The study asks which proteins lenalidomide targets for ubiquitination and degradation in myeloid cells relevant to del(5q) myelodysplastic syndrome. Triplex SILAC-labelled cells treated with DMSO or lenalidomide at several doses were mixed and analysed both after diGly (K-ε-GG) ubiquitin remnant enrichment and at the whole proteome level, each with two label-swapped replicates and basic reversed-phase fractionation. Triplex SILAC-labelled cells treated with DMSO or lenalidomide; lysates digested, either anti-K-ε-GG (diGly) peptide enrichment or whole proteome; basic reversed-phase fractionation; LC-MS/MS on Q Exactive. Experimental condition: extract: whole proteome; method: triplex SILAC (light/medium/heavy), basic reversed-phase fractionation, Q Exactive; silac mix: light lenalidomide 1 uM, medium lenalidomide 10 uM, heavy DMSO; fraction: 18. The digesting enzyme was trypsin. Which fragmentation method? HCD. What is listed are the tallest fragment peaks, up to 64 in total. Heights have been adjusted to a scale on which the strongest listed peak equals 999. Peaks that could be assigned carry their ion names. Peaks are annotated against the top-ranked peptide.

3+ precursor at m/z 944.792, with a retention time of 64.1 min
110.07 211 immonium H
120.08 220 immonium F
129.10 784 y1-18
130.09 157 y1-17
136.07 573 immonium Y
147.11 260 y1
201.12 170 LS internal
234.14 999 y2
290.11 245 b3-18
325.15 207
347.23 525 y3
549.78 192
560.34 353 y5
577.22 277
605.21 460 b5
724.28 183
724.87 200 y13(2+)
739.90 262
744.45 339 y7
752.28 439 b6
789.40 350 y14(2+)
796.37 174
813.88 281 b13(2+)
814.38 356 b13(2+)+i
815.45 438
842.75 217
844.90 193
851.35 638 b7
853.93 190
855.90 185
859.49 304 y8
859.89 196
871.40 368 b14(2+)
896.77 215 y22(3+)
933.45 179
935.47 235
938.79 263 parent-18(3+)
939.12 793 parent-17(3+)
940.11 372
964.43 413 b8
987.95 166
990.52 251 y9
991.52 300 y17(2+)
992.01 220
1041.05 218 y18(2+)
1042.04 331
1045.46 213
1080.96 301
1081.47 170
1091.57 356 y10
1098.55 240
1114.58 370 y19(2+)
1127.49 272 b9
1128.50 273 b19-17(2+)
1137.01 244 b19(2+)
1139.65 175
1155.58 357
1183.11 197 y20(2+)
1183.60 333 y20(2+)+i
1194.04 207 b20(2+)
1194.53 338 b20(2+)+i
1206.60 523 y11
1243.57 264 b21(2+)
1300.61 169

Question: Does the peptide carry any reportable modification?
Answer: Yes, the peptide has carbamidomethylation on C4.

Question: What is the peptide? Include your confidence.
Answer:
* GSYC(+57.02)HFVLYKENKDTMDAINVLSK | 0.99